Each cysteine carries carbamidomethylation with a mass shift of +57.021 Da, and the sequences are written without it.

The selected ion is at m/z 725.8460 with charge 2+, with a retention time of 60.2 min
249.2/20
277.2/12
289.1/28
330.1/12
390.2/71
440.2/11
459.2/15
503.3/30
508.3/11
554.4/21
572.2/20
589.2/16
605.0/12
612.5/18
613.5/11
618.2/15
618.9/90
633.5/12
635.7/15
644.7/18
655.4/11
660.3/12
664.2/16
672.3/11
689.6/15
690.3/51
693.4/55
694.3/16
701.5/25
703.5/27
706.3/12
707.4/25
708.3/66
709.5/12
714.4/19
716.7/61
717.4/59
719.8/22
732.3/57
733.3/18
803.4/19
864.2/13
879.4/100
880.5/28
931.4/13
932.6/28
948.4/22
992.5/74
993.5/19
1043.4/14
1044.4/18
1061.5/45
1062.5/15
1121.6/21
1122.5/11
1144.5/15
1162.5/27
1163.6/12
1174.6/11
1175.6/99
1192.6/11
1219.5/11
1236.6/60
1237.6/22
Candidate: TLDELM[+15.9949]NDITGGR
Assignment confidence: very high
Next best: none
Elemental formula: C58H99N17O24S
Theoretical neutral mass: 1449.6770 Da
Share of listed intensity explained: 57%
Source protein: Carbamoyl phosphate synthase large chain (carB, P63737)
Location: 331-343
Measured neutral mass: 1449.677 Da
Termini: one end was not made by the enzyme
Order not fixed by the main ion series: T1-L2, G12-R13
Fragment matches:
289.1 y(3)+
330.1 b(3)+
390.2 y(4)+
440.2 y(8)++
459.2 b(4)+
503.3 y(5)+
554.4 b(5)-H2O+
572.2 b(5)+
618.2 y(6)+
618.9 y(11)++
714.4 y(7)-H2O+
716.7 parent-H2O++
732.3 y(7)+
733.3 y(7)+ isotope
879.4 y(8)+
880.5 y(8)+ isotope
931.4 b(8)-NH3+
948.4 b(8)+
992.5 y(9)+
993.5 y(9)+ isotope
1043.4 b(9)-H2O+
1044.4 b(9)-NH3+
1061.5 b(9)+
1062.5 b(9)+ isotope
1121.6 y(10)+
1122.5 y(10)+ isotope
1144.5 b(10)-H2O+
1162.5 b(10)+
1163.6 b(10)+ isotope
1219.5 b(11)+
1236.6 y(11)+
1237.6 y(11)+ isotope

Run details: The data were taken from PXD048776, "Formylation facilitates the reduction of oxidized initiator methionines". Sampled organism(s): Escherichia coli. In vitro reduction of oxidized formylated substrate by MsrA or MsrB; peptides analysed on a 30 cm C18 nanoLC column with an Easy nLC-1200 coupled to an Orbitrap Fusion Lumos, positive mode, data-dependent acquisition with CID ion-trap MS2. The proteins were cleaved with trypsin. Peptide fragmentation: CID. The fragment scans are low resolution (about ±0.5 m/z).